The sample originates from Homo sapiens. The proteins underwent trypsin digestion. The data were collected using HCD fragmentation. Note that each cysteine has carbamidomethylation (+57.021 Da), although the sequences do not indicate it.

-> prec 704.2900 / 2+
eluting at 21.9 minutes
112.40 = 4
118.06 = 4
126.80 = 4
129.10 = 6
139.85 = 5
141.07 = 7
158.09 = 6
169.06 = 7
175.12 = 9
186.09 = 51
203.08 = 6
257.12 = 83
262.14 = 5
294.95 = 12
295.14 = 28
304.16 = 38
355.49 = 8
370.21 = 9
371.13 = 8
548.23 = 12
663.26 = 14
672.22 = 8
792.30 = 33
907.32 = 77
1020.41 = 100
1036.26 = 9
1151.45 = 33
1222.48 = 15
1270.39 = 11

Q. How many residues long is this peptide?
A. It has 12 residues.

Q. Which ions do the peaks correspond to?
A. 175.12 = y1+ +R | 304.16 = y2+ +E | 548.23 = y4+ +ED | 663.26 = y5+ +D | 792.30 = y6+ +E | 907.32 = y7+ +D | 1020.41 = y8+ +L | 1151.45 = y9+ +M | 1222.48 = y10+ +A | 186.09 = b2+ +AN | 257.12 = b3+ +A | 169.06 = b2-NH3+ | 371.13 = b4-NH3+ | 158.09 = a2+ | 203.08 = AM internal

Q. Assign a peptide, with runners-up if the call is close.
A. ANAMLDEDEDER
ID confidence: near certain, 99%